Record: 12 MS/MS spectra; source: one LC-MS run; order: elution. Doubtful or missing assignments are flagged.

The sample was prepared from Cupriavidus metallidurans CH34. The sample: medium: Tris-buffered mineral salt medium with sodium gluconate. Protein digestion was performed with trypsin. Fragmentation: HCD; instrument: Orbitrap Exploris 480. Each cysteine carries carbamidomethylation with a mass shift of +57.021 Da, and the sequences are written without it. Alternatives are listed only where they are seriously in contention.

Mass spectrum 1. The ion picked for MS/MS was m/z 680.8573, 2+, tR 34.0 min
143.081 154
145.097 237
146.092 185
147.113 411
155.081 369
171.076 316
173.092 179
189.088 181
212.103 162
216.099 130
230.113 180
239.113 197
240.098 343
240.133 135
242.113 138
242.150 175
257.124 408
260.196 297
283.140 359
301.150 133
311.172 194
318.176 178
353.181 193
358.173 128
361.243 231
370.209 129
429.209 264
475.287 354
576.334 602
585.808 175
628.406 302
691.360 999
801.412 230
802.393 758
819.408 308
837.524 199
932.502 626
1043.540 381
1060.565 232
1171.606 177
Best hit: ATQQLQN[+0.9840]TSQLK
Assignment confidence: secure, 99%
Lower-ranked matches: nothing close
Formula: C56H97N17O22
Intensity explained: 74%
Protein match: Large ribosomal subunit protein uL29 (rpmC, Q1LI45)
Position in protein: 33-44
Peaks accounted for: y1 147.113 | y2 260.196 | y4 475.287 | y5 576.334 | y6 691.360 | y8 932.502 | y9 1060.565 | b2 173.092 | b3 301.150 | b4 429.209 | y7-H2O 801.412 | y7-NH3 802.393 | y9-NH3 1043.540 | y10-H2O²⁺ 585.808 | b2-H2O 155.081 | b3-H2O 283.140 | a2 145.097 | internal TS-H2O 171.076 | internal TS 189.088 | internal TQ-H2O 212.103 | internal SQ 216.099 | internal TQ 230.113 | internal QL 242.150 | internal QQ 257.124 | internal TQQ 358.173 | internal QQL 370.209

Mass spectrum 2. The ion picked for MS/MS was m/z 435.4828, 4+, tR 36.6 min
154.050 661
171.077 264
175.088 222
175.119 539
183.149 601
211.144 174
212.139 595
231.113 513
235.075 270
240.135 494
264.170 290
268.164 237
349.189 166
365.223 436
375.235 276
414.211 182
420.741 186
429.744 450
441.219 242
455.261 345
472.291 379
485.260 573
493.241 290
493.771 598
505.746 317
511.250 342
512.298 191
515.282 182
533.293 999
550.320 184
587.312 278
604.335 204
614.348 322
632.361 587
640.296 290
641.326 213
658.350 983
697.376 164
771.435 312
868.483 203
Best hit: [-18.0106]-EGDKVEIQETRPLSR
Assignment confidence: favoured, 70%
Lower-ranked matches: nothing close
Peaks accounted for: y1 175.119 | y3 375.235 | y4 472.291 | y6²⁺ 365.223 | y7²⁺ 429.744 | y8²⁺ 493.771 | y9²⁺ 550.320 | b5 511.250 | b6 640.296 | b8²⁺ 441.219 | b9²⁺ 505.746 | y4-NH3 455.261 | y7-H2O²⁺ 420.741 | y8-NH3²⁺ 485.260 | b5-H2O 493.241

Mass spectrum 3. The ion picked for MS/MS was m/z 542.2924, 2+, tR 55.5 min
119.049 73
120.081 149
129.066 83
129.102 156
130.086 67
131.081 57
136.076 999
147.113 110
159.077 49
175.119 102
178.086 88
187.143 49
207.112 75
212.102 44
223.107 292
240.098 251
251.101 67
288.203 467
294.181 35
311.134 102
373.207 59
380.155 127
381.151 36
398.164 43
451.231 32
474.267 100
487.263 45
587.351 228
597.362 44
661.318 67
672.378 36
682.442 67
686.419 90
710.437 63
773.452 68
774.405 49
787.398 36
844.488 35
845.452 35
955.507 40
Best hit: [-18.0106]-EQASVIADIR
Assignment confidence: favoured, 75%
Lower-ranked matches: nothing close
Peaks accounted for: y1 175.119 | y2 288.203 | y4 474.267 | y5 587.351 | y5²⁺ 294.181 | y6 686.419 | y7 773.452 | y8 844.488 | b2 240.098 | b3 311.134 | b4 398.164 | b4-H2O 380.155 | a2 212.102

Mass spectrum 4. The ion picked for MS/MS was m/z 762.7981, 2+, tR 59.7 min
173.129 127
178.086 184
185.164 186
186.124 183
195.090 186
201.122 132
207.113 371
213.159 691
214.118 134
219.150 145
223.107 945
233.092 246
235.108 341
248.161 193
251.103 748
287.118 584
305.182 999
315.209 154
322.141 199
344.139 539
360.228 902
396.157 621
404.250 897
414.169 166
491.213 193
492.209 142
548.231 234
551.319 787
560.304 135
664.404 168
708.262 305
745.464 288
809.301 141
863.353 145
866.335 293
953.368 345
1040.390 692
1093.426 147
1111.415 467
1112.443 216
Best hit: YSYASSGTCGFGHM
Assignment confidence: secure, 99%
Lower-ranked matches: nothing close
Formula: C65H89N17O22S2
Intensity explained: 53%
Protein match: Extra-cytoplasmic Solute Receptor protein (bug, Q1LR19)
Position in protein: 155-168
Peaks accounted for: y2 287.118 | y3 344.139 | y4 491.213 | y5 548.231 | y6 708.262 | y7 809.301 | y8 866.335 | y9 953.368 | y10 1040.390 | y11 1111.415 | b2 251.103 | b3 414.169 | y11-H2O 1093.426 | b2-H2O 233.092 | b3-H2O 396.157 | a2 223.107 | internal GH 195.090 | internal YA-CO 207.113 | internal YA 235.108 | internal SYA 322.141

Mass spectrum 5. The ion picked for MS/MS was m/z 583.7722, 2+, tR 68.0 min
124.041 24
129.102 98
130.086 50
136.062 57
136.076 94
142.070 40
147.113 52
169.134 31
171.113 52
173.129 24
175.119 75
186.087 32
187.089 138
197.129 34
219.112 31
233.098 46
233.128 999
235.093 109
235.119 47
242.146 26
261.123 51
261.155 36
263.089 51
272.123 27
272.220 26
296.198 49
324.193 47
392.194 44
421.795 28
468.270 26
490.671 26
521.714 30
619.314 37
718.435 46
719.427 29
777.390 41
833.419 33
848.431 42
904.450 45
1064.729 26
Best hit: MMAGLDGVMNK
Assignment confidence: probable, 85%
Lower-ranked matches: nothing close
Formula: C47H83N13O15S3
Intensity explained: 18%
Protein match: Glutamine synthetase (glnA, Q1LLN5)
Position in protein: 378-388
Peaks accounted for: y1 147.113 | y2 261.155 | y3 392.194 | y8 833.419 | y9 904.450 | b2 263.089 | y1-H2O 129.102 | y1-NH3 130.086 | a2 235.093

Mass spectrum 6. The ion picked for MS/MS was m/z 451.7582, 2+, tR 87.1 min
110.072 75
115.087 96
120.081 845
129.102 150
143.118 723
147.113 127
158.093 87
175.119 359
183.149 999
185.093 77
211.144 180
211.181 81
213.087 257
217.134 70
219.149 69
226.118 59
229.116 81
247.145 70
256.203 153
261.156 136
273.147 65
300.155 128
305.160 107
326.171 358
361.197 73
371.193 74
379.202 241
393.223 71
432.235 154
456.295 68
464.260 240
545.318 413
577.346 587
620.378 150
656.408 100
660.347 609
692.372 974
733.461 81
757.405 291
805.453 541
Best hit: PLDLAAFR
Assignment confidence: secure, 99%
Lower-ranked matches: nothing close
Formula: C42H67N11O11
Intensity explained: 56%
Protein match: GTP cyclohydrolase FolE2 2 (folE2-2, Q1LK35)
Position in protein: 79-86
Peaks accounted for: y1 175.119 | y3 393.223 | y4 464.260 | y5 577.346 | y6 692.372 | y7 805.453 | b2 211.144 | b3 326.171 | y1-NH3 158.093 | y2-NH3 305.160 | a2 183.149 | internal LD 229.116 | internal DLA 300.155 | internal DLAA 371.193 | imm. F 120.081

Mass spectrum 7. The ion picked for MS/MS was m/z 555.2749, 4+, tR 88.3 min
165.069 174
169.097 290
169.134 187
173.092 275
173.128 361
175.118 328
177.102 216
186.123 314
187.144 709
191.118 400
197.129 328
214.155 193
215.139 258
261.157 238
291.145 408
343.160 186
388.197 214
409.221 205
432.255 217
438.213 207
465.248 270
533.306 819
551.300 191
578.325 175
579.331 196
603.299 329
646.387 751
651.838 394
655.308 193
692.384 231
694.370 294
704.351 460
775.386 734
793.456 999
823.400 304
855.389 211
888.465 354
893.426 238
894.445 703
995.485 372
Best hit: AFLDHAMSLGAN[+0.9840]TIATGHYAR
Assignment confidence: uncertain, 55%
Lower-ranked matches: AFLDHAMSLGANTIATGHYAR with an M+1 precursor (outside chance, 35%)
Either deamidation, or the instrument picked a heavier isotope.
Protein match: tRNA-specific 2-thiouridylase MnmA (mnmA, Q1LJ45)
Position in protein: 108-128
Peaks accounted for for the leading candidate: y1 175.118 | y3 409.221 | y5 603.299 | y6 704.351 | y7 775.386 | y7²⁺ 388.197 | y8 888.465 | b6 655.308 | b8-H2O 855.389 | a2 191.118

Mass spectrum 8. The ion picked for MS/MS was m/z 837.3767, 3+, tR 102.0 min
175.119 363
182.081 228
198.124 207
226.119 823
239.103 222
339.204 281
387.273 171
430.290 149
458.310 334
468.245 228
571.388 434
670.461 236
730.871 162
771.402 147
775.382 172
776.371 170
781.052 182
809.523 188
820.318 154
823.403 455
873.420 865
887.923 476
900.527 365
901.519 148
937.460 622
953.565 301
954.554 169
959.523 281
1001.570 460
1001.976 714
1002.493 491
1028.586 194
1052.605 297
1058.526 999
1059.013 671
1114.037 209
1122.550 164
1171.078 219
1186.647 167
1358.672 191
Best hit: GVGQSEGEYDEGN[+0.9840]GETDDVLAVIR
Assignment confidence: favoured, 80%
Lower-ranked matches: GVGQ[+0.9840]SEGEYDEGNGETDDVLAVIR (outside chance, 10%)
Protein match: Hydrolase of the alpha/beta superfamily (Rmet_5597, Q1LBM0)
Position in protein: 92-115
Peaks accounted for for the leading candidate: y1 175.119 | y3 387.273 | y4 458.310 | y5 571.388 | y6 670.461 | y8 900.527 | y9 1001.570

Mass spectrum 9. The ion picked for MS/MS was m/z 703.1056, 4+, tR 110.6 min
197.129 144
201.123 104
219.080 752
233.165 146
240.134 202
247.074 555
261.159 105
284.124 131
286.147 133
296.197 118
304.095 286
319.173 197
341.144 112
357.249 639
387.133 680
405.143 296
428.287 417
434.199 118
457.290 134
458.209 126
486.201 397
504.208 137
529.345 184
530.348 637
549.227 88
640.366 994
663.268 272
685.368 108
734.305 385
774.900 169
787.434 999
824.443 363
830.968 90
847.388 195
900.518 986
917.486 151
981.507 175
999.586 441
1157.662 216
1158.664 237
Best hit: FLQLHGWEQGRPVVWQIANDDGSR with an M+1 precursor
Assignment confidence: probable, 90%
Lower-ranked matches: nothing close
Formula: C126H186N38O36
Intensity explained: 19%
Protein match: Membrane-bound lytic murein transglycosylase B (mltB, Q1LQF8)
Position in protein: 295-318
Peaks accounted for: y3 319.173 | y4 434.199 | y5 549.227 | y6 663.268 | y7 734.305 | y8 847.388 | b2 261.159 | b13²⁺ 774.900 | b14²⁺ 824.443 | b15²⁺ 917.486 | b16²⁺ 981.507 | a2 233.165

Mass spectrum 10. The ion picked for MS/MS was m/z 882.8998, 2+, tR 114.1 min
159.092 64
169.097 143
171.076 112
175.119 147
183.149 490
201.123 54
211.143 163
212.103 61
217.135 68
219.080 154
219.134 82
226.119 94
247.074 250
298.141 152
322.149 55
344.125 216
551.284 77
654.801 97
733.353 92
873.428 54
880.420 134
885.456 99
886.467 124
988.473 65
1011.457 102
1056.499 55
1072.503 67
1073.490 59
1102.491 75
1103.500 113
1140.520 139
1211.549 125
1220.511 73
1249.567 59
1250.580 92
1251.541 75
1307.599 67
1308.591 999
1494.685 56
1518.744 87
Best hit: DMPIPAEMFTQ[+0.9840]QAER
Assignment confidence: uncertain, 50%
Lower-ranked matches: DMPIPAEMFTQQ[+0.9840]AER (uncertain, 45%)
Same sequence; the site is what is uncertain.
Protein match: Trigger factor (tig, Q1LM61)
Position in protein: 344-358
Peaks accounted for for the leading candidate: y1 175.119 | y6 733.353 | y7 880.420 | y8 1011.457 | y9 1140.520 | y10 1211.549 | y11 1308.591 | y11²⁺ 654.801 | y13 1518.744 | b2 247.074 | b3 344.125 | a2 219.080 | internal PA 169.097 | internal PI-CO 183.149 | internal PI 211.143 | internal PAE 298.141

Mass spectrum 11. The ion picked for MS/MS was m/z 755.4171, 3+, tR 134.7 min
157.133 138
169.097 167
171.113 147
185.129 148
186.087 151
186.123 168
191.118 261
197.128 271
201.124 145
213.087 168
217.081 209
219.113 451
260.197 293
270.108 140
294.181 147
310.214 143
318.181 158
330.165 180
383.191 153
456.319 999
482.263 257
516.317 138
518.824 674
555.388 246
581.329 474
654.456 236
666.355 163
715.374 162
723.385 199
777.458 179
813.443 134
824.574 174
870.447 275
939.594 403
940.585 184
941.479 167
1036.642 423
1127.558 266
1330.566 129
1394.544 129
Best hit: KYFNIGFAADTPN[+0.9840]GLVVPVIK
Assignment confidence: secure, 98%
Lower-ranked matches: nothing close
Formula: C108H166N24O29
Intensity explained: 76%
Protein match: Acetyltransferase component of pyruvate dehydrogenase complex (aceF, Q1LP43)
Position in protein: 416-436
Peaks accounted for: y2 260.197 | y4 456.319 | y5 555.388 | y6 654.456 | y8 824.574 | y9 939.594 | y10 1036.642 | y10²⁺ 518.824 | b5 666.355 | b6 723.385 | b7 870.447 | b8 941.479 | b10 1127.558 | internal IG 171.113 | internal FA-CO 191.118 | internal VP 197.128 | internal PN[+0.9840] 213.087 | internal DT 217.081 | internal FA 219.113 | internal PN[+0.9840]G 270.108 | internal PVI 310.214 | internal IGF 318.181 | internal PN[+0.9840]GL 383.191 | internal PN[+0.9840]GLV 482.263 | internal PN[+0.9840]GLVV 581.329

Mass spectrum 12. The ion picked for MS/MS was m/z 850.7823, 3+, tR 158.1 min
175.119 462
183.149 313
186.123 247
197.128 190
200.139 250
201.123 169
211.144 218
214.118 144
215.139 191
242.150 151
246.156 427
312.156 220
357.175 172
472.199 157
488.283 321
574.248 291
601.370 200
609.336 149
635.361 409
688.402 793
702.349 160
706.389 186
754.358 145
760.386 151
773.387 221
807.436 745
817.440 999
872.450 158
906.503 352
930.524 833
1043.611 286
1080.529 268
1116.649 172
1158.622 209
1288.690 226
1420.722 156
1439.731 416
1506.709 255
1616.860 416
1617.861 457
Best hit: LGADDYVAKPVDFDILESIIEAR with an M+1 precursor
Assignment confidence: probable, 90%
Lower-ranked matches: nothing close
Formula: C115H181N27O38
Intensity explained: 63%
Protein match: Transcriptional regulator two component heavy metal regulatory response ZniR (zniR, Q1LCE4)
Position in protein: 105-127
Peaks accounted for: y1 175.119 | y2 246.156 | y4 488.283 | y5 601.370 | y6 688.402 | y7 817.440 | y8 930.524 | y9 1043.611 | y10 1158.622 | y12 1420.722 | y14 1616.860 | b3 242.150 | b4 357.175 | b5 472.199 | b14 1506.709 | y11-NH3 1288.690 | y12-NH3²⁺ 702.349 | internal PV 197.128 | internal AK 200.139 | internal SI 201.123 | internal PVD 312.156 | internal PVDFD 574.248 | y14 M+1 1617.861